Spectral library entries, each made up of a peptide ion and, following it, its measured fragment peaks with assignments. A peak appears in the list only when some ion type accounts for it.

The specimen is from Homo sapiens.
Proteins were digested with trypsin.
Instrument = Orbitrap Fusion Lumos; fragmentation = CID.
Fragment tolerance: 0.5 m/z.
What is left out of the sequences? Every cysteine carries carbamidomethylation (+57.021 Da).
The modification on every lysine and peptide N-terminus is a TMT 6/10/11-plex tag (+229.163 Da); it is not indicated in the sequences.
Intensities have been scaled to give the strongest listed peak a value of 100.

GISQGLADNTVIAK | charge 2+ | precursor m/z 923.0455
1) (376.3 23) = y1
2) (400.3 15) = b2
3) (447.3 30) = y2
4) (487.3 10) = b3
5) (560.3 26) = y3
6) (615.4 16) = b4
7) (659.5 11) = y4
8) (672.3 16) = b5
9) (757.5 8) = a6
10) (760.4 9) = y5
11) (785.5 28) = b6
12) (856.5 23) = b7
13) (874.5 100) = y6
14) (914.1 38) = precursor-18(2+)
15) (971.5 81) = b8
16) (989.6 20) = y7
17) (1060.6 31) = y8
18) (1173.7 8) = y9
19) (1186.6 9) = b10
20) (1230.7 20) = y10
21) (1285.7 27) = b11
22) (1398.8 30) = b12
23) (1445.8 27) = y12
24) (1469.8 27) = b13
Confidence: confident